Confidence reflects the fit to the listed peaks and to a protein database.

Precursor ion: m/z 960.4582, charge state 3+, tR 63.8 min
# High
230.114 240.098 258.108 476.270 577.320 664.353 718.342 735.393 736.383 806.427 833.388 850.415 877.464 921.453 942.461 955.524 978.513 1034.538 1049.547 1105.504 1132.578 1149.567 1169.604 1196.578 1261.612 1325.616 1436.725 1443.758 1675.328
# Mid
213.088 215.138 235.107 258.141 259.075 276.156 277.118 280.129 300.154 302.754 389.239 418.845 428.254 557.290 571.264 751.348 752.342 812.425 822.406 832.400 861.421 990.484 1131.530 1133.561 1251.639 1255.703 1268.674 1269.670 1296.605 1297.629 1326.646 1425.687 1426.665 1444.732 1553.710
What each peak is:
ion	m/z
y2	276.16
y3	389.24
y4	476.27
y5	577.32
y6	664.35
y7	735.39
y8	806.43
y9	877.46
y10	978.51
y11	1049.55
y12	1196.58
y13	1325.62
b5	752.34
b10	1297.63
b11	1426.67
y2-18	258.14
y14-18(2+)	718.34
b4-18	571.26
b6-18	833.39
internal AAS	230.11
internal EQ-18	240.10
internal EQ	258.11
internal FE	277.12
internal ALD	300.15
Best candidate: EK[Carboxymethyl]LC[Carbamidomethyl]YVALDFEQEM[Oxidation]ATAAASTSLEK
Conf.: 0.40

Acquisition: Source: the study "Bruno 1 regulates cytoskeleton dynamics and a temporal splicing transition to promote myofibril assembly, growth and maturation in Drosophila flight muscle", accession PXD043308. Organism(s): Drosophila melanogaster. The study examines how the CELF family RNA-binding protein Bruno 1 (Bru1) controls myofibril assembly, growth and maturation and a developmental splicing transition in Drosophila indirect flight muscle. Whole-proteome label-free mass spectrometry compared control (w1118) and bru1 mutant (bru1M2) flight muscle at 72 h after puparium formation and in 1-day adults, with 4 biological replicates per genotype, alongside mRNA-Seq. Recorded for this sample: material: flight muscle. Digestion enzyme: trypsin. Fragmentation by HCD; spectra measured on Q Exactive HF.